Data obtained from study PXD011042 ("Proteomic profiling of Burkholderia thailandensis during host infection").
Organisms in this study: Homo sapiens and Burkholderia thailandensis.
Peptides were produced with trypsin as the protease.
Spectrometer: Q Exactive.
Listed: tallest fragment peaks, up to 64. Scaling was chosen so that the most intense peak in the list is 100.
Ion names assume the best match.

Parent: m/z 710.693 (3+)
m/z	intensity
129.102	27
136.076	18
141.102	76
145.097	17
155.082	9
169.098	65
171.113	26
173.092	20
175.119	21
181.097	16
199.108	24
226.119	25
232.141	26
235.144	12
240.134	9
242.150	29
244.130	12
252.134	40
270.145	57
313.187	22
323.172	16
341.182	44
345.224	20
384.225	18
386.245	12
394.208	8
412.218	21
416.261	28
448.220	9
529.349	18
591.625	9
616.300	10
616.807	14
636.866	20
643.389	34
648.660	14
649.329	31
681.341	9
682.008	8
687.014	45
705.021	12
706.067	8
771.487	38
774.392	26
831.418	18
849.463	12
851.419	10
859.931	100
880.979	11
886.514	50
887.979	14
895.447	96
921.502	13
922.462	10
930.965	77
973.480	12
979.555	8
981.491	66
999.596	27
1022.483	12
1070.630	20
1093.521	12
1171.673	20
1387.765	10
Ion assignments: a2 = 141.102; internal-TA-28 = 145.097; internal-TA-18 = 155.082; b2 = 169.098; internal-LG = 171.113; internal-TA = 173.092; y1 = 175.119; internal-PT-18 = 181.097; internal-PT = 199.108; y2 = 232.141; a3 = 242.150; internal-DK = 244.130; b3-18 = 252.134; b3 = 270.145; a4 = 313.187; b4-18 = 323.172; b4 = 341.182; y3 = 345.224; a5 = 384.225; y7^2+ = 386.245; b5-18 = 394.208; b5 = 412.218; y4 = 416.261; y5 = 529.349; y12^2+ = 636.866; y6 = 643.389; y20^3+ = 687.014; precursor-17^3+ = 705.021; y7 = 771.487; y14^2+ = 774.392; y15^2+ = 831.418; y16-17^2+ = 851.419; y16^2+ = 859.931; y8 = 886.514; y17^2+ = 895.447; y18-17^2+ = 922.462; y18^2+ = 930.965; y19^2+ = 981.491; y9 = 999.596; y10 = 1070.630; y11 = 1171.673; y13 = 1387.765
Likeliest peptide: APTAAGNC(cam)DTTALDKNLALGR [0.99]
Modifications: carbamidomethylation on C8
Chemical formula: C87H148N28O32S
Calculated monoisotopic mass: 2129.0535 Da
Intensity explained: 82%
Protein match: Thiol:disulfide interchange protein (C7S16_4102, A0AAW9CTA6)
Residues: 187-207
Species: Burkholderia thailandensis
Order taken from the database: none